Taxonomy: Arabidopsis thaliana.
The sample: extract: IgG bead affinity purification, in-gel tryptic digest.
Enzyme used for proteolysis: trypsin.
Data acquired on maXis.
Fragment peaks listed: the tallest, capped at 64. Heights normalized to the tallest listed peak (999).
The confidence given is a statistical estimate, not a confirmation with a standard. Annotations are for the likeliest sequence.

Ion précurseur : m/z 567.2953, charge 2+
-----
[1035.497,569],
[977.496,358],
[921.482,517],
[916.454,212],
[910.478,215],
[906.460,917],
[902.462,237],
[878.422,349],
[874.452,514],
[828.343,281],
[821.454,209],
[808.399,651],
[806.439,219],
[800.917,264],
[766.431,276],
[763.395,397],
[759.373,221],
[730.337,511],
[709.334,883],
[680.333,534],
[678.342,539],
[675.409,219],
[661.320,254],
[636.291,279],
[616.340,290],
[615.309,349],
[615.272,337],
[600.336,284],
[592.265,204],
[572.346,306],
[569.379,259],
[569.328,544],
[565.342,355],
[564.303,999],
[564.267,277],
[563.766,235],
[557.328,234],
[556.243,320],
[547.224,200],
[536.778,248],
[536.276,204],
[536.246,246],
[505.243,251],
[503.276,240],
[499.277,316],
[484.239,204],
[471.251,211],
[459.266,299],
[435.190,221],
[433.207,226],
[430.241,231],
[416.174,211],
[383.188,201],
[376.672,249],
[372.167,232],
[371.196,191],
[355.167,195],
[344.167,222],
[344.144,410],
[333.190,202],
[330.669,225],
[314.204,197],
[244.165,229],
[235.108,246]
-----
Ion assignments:
ion	m/z
y2 +PK	244.165
y5 +ELN	600.336
y6 +Y	763.395
y7 +D	878.422
y8 +V	977.496
b4	371.196
Candidate: GVVDYELNPK
Certainty: 0.90
PTMs: none
Chemical formula: C51H80N12O17
Calculated monoisotopic mass: 1132.5764 Da
Bond coverage: 5 of 9
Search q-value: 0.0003